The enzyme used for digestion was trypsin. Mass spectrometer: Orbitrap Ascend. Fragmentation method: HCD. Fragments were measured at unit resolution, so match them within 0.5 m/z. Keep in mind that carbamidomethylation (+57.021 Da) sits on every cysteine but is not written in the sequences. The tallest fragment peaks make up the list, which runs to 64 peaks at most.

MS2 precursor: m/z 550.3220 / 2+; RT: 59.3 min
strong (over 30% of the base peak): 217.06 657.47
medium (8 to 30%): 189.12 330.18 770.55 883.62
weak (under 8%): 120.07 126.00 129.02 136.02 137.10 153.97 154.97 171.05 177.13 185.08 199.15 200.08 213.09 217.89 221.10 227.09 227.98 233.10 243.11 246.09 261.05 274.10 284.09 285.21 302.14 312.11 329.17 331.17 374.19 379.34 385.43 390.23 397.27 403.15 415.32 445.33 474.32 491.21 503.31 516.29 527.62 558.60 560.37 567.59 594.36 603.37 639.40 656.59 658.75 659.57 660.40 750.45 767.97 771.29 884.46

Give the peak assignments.
185.08 (y_1 +R[Label:13C(6)15N(4)]); 284.09 (y_2 +V); 560.37 (y_4 +YL); 657.47 (y_5 +P); 329.17 (y_5²⁺); 770.55 (y_6 +I); 883.62 (y_7 +L); 217.06 (b_2 +SE); 330.18 (b_3 +L); 639.40 (y_5-H2O); 199.15 (b_2-H2O); 189.12 (a_2); 415.32 (a_4); 136.02 (Y immonium); 884.46 (y_7 isotope)

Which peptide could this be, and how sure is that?
1. SELIPYLVR[Label:13C(6)15N(4)] - almost certain

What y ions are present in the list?
y1, y2, y4, y5, y6 and y7.